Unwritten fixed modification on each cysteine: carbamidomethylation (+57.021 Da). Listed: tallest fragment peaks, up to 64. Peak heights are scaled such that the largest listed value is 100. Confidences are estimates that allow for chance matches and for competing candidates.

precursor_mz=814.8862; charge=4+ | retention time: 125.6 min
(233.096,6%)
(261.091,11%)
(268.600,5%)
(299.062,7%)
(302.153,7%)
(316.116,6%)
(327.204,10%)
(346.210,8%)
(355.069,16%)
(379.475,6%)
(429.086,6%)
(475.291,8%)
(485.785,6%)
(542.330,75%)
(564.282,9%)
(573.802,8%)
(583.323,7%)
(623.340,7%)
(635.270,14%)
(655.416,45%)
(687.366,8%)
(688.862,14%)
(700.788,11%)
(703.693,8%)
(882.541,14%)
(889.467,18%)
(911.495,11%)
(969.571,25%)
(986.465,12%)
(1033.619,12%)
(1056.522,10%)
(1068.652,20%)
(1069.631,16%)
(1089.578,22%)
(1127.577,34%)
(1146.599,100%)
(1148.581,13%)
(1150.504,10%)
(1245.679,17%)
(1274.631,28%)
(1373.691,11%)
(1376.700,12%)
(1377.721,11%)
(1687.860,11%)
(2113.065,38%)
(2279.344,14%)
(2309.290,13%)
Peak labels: 475.291 = y4, 889.467 = y8, 1089.578 = y10 +SI, 1146.599 = y11 +G, 573.802 = y11++, 1245.679 = y12 +V, 623.340 = y12++, 1376.700 = y13 +M, 688.862 = y13++, 1056.522 = y19++, 302.153 = b3 +GIM, 316.116 = int EGE
Interpretation: GIMEGEYDHLPEQAFYMVGSIDEAVEKAK
Probability: 0.90
Backbone bonds with an ion: 8 of 28
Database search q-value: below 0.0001
Measured neutral mass: 3255.516 Da
Residues the ladder does not order: G1-M3, E4-L10, P11-Y16, S20-I21, D22-V25, E26-K29
Likely co-fragmented peptide: AAAIQQTNLTDFVVSNILPVAQK, charge 3, m/z 814.45; its peaks: 327.204 = b4, 346.210 = y3, 542.330 = y5, 583.323 = b6, 655.416 = y6, 882.541 = y8, 911.495 = b9, 969.571 = y9, 1127.577 = b11

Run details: Material from Salmonella enterica subsp. enterica serovar Typhimurium str. 14028S was analysed. Conditions of this sample: strain: 14028s (NCTC 12023); genotype: wild type; material: whole cell lysate; treatment: growth temperature 20 °C; medium: LB medium. The proteins were cleaved with trypsin. The data come from Q Exactive.